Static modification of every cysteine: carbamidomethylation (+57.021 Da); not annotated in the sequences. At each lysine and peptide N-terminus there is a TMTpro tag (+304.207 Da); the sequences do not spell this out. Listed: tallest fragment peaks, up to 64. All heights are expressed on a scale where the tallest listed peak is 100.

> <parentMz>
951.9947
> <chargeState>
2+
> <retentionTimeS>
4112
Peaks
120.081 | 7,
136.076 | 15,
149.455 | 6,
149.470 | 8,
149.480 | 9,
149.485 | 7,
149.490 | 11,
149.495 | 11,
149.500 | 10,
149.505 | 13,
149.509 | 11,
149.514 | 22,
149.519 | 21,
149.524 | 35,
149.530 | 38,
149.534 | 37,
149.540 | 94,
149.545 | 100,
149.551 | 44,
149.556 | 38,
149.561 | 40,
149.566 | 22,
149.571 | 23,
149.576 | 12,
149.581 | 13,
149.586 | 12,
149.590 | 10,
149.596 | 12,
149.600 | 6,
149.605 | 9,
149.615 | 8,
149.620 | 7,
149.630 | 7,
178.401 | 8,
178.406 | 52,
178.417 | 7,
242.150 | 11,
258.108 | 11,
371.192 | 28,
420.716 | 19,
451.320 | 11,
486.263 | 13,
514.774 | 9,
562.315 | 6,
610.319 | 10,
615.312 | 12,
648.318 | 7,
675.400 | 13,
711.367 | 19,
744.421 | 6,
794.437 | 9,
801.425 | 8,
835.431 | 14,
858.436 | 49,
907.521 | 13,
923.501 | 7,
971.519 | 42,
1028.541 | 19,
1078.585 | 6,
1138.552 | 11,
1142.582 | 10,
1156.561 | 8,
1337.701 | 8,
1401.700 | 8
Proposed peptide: MSSTFIGNSTAIQEL
Estimated confidence: very high
Mods: only the fixed ones
Precursor error: +1.0 ppm
Bond coverage: 7 of 14
Species: Homo sapiens
Neutral mass: 1901.975 Da
Termini: one end was not made by the enzyme
Residues the ladder does not order: M1-S3, S9-A11, I12-L15
Peak annotations: 120.08 (F immonium) | 371.19 (y3-H2O) | 610.32 (b3) | 711.37 (b4) | 858.44 (b5) | 971.52 (b6) | 1028.54 (b7) | 1142.58 (b8) | 1401.70 (b11)

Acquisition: The origin of the sample is Homo sapiens. Sample conditions: strain: HCT116; material: cell lysate; extract: soluble fraction after 48-58 °C heat gradient; multiplexed treatments: water control, O-acetyl-ADP-ribose, ADP-ribose, nicotinamide, NAD, AMP (1 mM each). The digesting enzyme was trypsin. Fragmentation: HCD; instrument: Orbitrap Fusion Lumos.